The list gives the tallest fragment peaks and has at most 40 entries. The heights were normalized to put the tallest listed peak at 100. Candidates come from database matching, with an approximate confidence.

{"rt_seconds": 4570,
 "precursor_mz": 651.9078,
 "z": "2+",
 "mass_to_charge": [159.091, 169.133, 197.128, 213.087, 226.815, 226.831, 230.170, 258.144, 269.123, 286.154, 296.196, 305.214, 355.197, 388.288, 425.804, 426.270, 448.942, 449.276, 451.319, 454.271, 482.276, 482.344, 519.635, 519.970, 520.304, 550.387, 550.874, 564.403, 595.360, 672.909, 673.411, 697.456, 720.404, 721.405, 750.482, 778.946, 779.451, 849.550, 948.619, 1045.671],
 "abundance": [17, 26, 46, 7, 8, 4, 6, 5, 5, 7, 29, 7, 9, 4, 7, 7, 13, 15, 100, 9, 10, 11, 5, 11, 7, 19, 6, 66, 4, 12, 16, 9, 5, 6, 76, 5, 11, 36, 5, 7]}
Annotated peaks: 159.091 is immonium W, 169.133 is int. VP-CO, 197.128 is int. VP, 258.144 is b3, 286.154 is int. VW, 296.196 is int. VPV, 305.214 is whole tag, 355.197 is b4, 451.319 is y1, 482.276 is int. PVVW, 564.403 is y2, 595.360 is int. PVVWI, 721.405 is b7-H2O, 750.482 is y3, 849.550 is y4, 948.619 is y5, 1045.671 is y6
Top hit: TGVPVVWIK[TMTpro] (confidence 0.99)
PTMs: a TMTpro tag on K9; Chemical formula: C57[13C]7H104N12[15N]2O14; Precursor mass error: -1.7 ppm; Bond coverage: 6 of 8; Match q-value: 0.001; Measured neutral mass: 1301.801 Da; Order not shown by the fragments: T1-V3

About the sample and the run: The peptides result from digestion with trypsin. The mass spectrometer was Orbitrap Fusion Lumos.